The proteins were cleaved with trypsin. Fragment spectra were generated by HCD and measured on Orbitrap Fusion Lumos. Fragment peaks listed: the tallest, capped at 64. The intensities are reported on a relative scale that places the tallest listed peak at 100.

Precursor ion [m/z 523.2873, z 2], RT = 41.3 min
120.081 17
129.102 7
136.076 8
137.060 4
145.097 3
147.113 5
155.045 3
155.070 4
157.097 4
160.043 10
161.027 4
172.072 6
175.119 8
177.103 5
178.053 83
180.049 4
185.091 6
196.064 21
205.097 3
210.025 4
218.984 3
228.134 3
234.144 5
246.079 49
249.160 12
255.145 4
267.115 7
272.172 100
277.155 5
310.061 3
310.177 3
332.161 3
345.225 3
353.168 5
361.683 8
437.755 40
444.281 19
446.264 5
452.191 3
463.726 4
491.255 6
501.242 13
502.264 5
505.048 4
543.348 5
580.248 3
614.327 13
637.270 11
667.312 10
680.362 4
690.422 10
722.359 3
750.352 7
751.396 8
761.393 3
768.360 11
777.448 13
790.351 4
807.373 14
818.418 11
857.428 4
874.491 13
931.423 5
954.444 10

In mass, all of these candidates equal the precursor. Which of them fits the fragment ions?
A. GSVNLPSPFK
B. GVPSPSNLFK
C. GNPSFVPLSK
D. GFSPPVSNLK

(C)
For the b and y ions, the match counts are 1 for A, 2 for B, 8 for C and 2 for D.

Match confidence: confident
Fragment ions: {"immonium F": 120.081, "y1-H2O+": 129.102, "y1+": 147.113, "b2-NH3+": 155.045, "b2+": 172.072, "y2+": 234.144, "y8++": 437.755, "y4+": 444.281, "y5+": 543.348, "y6+": 690.422, "y7+": 777.448}